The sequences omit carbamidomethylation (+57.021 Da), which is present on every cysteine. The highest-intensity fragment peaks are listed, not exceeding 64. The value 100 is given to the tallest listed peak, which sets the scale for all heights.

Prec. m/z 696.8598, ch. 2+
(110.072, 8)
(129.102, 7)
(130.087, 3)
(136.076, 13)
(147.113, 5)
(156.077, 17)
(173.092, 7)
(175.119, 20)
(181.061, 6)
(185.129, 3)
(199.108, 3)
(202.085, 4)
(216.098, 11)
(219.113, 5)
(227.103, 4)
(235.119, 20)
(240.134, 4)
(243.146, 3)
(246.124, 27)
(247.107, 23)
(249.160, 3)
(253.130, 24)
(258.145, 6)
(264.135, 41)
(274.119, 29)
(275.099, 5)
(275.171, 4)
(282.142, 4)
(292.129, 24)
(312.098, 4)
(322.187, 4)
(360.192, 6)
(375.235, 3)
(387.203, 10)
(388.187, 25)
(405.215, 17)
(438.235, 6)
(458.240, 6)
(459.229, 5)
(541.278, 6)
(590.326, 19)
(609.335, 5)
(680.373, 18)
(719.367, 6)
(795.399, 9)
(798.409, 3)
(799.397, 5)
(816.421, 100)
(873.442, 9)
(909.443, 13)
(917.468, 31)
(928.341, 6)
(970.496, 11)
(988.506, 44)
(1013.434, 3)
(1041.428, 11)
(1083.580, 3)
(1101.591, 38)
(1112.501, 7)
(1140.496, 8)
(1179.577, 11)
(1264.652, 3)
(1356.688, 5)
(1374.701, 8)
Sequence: QYLATPESQSLR
P(correct): 0.99
Mods: none; Precursor error: +0.4 ppm; Bonds covered: 9 of 11; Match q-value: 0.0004; Neutral mass: 1391.705 Da
Fragment matches: 816.421 y7; 988.506 y9; 264.135 a2; 1101.591 y10; 917.468 y8; 274.119 b2-H2O; 388.187 b3-NH3; 292.129 b2; 175.119 y1; 590.326 y5; 405.215 b3; 136.076 immonium Y; 970.496 y9-H2O; 216.098 internal SQ; 387.203 b3-H2O; 173.092 internal AT; 458.240 b4-H2O; 719.367 y6; 360.192 y6++; 799.397 y7-NH3; 227.103 internal PE; 1083.580 y10-H2O; 185.129 internal LA; 798.409 y7-H2O; 375.235 y3; 1264.652 y11; 199.108 internal TP

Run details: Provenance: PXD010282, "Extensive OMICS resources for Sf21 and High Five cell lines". The study covers Spodoptera frugiperda and Trichoplusia ni. Experimental condition: strain: Sf21; material: cells; extract: tryptic peptides, high pH reversed-phase prefractionated; method: MaxQuant Andromeda peak list, HCD FTMS. Peptides were generated by digestion with trypsin. The software merged each recognised isotope cluster into one peak at charge 1.